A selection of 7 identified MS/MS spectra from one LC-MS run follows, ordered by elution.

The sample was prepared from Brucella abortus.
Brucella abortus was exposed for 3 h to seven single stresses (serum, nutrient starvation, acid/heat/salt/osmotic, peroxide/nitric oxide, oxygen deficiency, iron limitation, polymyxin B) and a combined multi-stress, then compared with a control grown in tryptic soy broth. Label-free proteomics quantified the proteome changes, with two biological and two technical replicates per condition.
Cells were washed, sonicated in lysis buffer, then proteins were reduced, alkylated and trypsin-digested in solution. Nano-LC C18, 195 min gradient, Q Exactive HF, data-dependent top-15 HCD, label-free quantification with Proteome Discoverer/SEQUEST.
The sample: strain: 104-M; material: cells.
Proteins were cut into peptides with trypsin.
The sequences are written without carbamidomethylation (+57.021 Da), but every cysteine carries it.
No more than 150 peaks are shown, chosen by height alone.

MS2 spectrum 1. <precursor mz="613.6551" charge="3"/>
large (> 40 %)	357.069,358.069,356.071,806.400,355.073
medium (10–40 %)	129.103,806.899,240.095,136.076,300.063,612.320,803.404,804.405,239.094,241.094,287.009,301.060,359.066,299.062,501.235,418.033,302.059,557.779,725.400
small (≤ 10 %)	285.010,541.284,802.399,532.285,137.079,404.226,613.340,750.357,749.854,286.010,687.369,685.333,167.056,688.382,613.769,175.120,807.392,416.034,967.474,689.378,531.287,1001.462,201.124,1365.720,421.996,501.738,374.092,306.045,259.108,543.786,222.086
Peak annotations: y1 +R = 175.120; y4 +TAG = 404.226; y5 +H = 541.284; y7 +IA = 725.400; y12(2+) = 685.333; y13(2+) +E = 749.854; y14(2+) +L = 806.400; b8 = 1001.462; b8(2+) = 501.235; b9(2+) +I = 557.779; y10-H2O(2+) = 543.786; b8(2+) iso1 = 501.738; y13(2+) iso1 = 750.357; y14(2+) iso1 = 806.899
Call: VKLENEHEIIAHTAGR and a sodium ion in place of a proton (+21.982 Da), position not fixed by the fragments
ID confidence: 0.90

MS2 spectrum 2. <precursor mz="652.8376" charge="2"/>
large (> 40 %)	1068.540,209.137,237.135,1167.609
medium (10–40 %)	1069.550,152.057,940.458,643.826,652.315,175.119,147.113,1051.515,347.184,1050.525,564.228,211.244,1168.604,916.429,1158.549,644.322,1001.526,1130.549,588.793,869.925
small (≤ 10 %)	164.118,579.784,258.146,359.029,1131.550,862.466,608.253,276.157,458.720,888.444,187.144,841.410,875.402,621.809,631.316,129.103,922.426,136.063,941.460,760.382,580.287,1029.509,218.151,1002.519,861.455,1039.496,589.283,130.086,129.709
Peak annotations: y1 +K = 147.113; y2 +E = 276.157; y7 = 841.410; y9 +QV = 1068.540; y10 +V = 1167.609; b2 +HV = 237.135; b8 = 916.429; b8(2+) = 458.720; b9 +I = 1029.509; b10 +E = 1158.549; b10(2+) = 579.784; y1-H2O = 129.103; y1-NH3 = 130.086; y2-H2O = 258.146; y9-H2O = 1050.525; y9-NH3 = 1051.515; b3-H2O = 347.184; a2 = 209.137; a8 = 888.444; a9 = 1001.526; prec-H2O(2+) = 643.826; b10(2+) iso1 = 580.287; prec-H2O(2+) iso1 = 644.322; y9 iso1 = 1069.550; y10 iso1 = 1168.604
Call: HVQVAEMVIEK with a sodium ion in place of a proton (+21.982 Da) (unlocalised)
ID confidence: 0.90

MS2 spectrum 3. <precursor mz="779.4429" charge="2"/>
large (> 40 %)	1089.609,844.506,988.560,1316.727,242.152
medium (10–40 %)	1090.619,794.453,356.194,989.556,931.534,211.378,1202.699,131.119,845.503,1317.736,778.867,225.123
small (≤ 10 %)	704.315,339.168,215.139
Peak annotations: y7 = 844.506; y8 +S = 931.534; y9 +G = 988.560; y10 +T = 1089.609; y11 +L = 1202.699; y12 +N = 1316.727; b2 +LQ = 242.152; b3 +N = 356.194; b2-NH3 = 225.123; b3-NH3 = 339.168; int. LT = 215.139; y7 iso1 = 845.503; y9 iso1 = 989.556; y10 iso1 = 1090.619; y12 iso1 = 1317.736
Call: LQNLTGSPLAYRPK
ID confidence: 0.90
Mods: none
Explained intensity: 85%
Order not fixed by the main ion series: L1-Q2, P8-K14

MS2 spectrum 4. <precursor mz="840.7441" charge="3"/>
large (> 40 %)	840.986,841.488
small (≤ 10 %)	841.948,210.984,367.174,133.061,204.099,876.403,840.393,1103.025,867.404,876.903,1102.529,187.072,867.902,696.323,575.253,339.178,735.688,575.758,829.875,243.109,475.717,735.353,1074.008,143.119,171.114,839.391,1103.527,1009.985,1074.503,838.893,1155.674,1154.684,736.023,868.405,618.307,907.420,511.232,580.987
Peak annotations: y1 +N = 133.061; y2 +A = 204.099; b4 = 367.174; b9(2+) = 475.717; b10(2+) +A = 511.232; b12(2+) +AG = 575.253; b14(2+) +IE = 696.323; b18(2+) = 876.403; b21(2+) +PLG = 1009.985; b22(2+) +Q = 1074.008; b23(2+) +G = 1102.529; y2-NH3 = 187.072; b17-H2O(2+) = 838.893; b18-H2O(2+) = 867.404; a4 = 339.178; int. GI-CO = 143.119; int. GI = 171.114; int. GQG = 243.109; b12(2+) iso1 = 575.758; b17-H2O(2+) iso1 = 839.391; b18-H2O(2+) iso1 = 867.902; b18-H2O(2+) iso2 = 868.405; b18(2+) iso1 = 876.903; b22(2+) iso1 = 1074.503; b23(2+) iso1 = 1103.025; b23(2+) iso2 = 1103.527
Call: TAGHPEYGHAAGIETTTGPLGQGIAN
ID confidence: 0.90
Mods: none
Explained intensity: 22%
Order not fixed by the main ion series: T1-H4, P5-H9, A11-G12, I13-E14, T15-G18, P19-G21

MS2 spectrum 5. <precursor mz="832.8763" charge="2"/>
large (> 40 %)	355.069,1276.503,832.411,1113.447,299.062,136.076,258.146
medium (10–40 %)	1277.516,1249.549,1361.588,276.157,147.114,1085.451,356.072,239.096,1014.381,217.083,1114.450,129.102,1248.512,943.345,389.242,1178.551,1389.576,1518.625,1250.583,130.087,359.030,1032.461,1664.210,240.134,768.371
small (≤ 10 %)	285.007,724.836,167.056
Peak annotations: y1 +K = 147.114; y2 +E = 276.157; y3 +I = 389.242; y10 = 1178.551; y11 +A = 1249.549; y14(2+) +AGA = 724.836; b2 +SE = 217.083; b10 = 943.345; b11 +A = 1014.381; b12 +V = 1113.447; b13 +Y = 1276.503; b14 +I = 1389.576; b15 +E = 1518.625; y1-H2O = 129.102; y1-NH3 = 130.087; y2-H2O = 258.146; a12 = 1085.451; a13 = 1248.512; immonium Y = 136.076; b12 iso1 = 1114.450; b13 iso1 = 1277.516
Call: SEAGAAFGDDAVYIEK, carrying a sodium ion in place of a proton (+21.982 Da) at an undetermined site
ID confidence: 0.90

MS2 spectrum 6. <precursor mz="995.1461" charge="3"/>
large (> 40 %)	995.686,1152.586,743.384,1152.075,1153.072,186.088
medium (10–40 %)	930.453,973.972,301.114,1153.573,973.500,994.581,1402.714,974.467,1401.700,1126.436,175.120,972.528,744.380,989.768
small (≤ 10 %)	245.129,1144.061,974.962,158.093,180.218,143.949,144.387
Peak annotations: y1 +R = 175.120; y6 = 743.384; y8 +TK = 972.528; y20(2+) = 1152.075; b2 +NA = 186.088; b3 +D = 301.114; a2 = 158.093; int. PF = 245.129; y20(2+) iso1 = 1152.586
Call: NADYTNPFISVDENGSWVTKPNPYPR selected as M+2
ID confidence: 0.90
Mods: none
Explained intensity: 42%
Order not fixed by the main ion series: N1-A2, Y4-N6, P7-V18, T19-K20, P21-P25

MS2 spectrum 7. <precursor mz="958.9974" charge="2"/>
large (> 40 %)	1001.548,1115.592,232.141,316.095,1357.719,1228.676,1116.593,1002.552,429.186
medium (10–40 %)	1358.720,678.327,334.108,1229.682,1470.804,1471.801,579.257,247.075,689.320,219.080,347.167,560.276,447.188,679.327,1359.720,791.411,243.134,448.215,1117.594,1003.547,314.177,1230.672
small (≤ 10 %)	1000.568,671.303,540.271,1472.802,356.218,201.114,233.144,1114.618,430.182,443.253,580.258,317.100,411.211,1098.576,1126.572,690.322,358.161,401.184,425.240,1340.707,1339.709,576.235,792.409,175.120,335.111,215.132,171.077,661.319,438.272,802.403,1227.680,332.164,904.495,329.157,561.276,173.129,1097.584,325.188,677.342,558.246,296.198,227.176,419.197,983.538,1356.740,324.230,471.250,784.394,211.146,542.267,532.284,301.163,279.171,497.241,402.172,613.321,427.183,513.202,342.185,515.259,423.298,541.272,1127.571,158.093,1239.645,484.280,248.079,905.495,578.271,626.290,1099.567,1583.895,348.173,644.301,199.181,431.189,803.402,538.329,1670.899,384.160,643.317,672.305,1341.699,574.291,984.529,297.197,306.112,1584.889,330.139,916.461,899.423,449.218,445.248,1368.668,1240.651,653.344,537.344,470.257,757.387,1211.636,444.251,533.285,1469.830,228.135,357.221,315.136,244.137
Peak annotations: y1 +R = 175.120; y2 +G = 232.141; y3 +N(deam) = 347.167; y4 +T = 448.215; y5 +M = 579.257; y6 +V = 678.327; y7 +I = 791.411; y8 +L = 904.495; y9 +P = 1001.548; y10 +N = 1115.592; y11 +I = 1228.676; y12 +E = 1357.719; y13 +L = 1470.804; y14 +L = 1583.895; b2 +DM = 247.075; b3 +S = 334.108; b4 +L = 447.188; b5 +L = 560.276; b6 +E = 689.320; b7 +I = 802.403; y1-NH3 = 158.093; y3-H2O = 329.157; y3-NH3 = 330.139; y9-H2O = 983.538; y10-H2O = 1097.584; y12-H2O = 1339.709; b3-H2O = 316.095; b4-H2O = 429.186; b5-H2O = 542.267; b6-H2O = 671.303; b7-H2O = 784.394; b8-NH3 = 899.423; a2 = 219.080; a3 = 306.112; a4 = 419.197; a5 = 532.284; int. LL-CO = 199.181; int. PL = 211.146; int. LL = 227.176; int. IN = 228.135; int. LE = 243.134; int. PLI = 324.230; int. INP = 325.188; int. MSL = 332.164; int. LLE = 356.218; int. PLIV = 423.298; int. INPL = 438.272; int. SLLE = 443.253; int. MSLL = 445.248; y2 iso1 = 233.144; int. LE iso1 = 244.137; b2 iso1 = 248.079; b3-H2O iso1 = 317.100; b3 iso1 = 335.111; y3 iso1 = 348.173; int. LLE iso1 = 357.221; y4 iso1 = 449.218; a5 iso1 = 533.285; b5 iso1 = 561.276; y5 iso1 = 580.258; b6-H2O iso1 = 672.305; y6 iso1 = 679.327; b6 iso1 = 690.322; y7 iso1 = 792.409; b7 iso1 = 803.402; y8 iso1 = 905.495; y9 iso1 = 1002.552; y9 iso2 = 1003.547; y10 iso1 = 1116.593; y10 iso2 = 1117.594; y11 iso1 = 1229.682; y12-H2O iso1 = 1340.707; y12-H2O iso2 = 1341.699; y12 iso1 = 1358.720; y12 iso2 = 1359.720; y13 iso1 = 1471.801; y13 iso2 = 1472.802; y14 iso1 = 1584.889
Call: DMSLLEINPLIVMTN(deam)GR
ID confidence: 0.99
Mods: deamidation on N15
Explained intensity: 85%
Order not fixed by the main ion series: D1-M2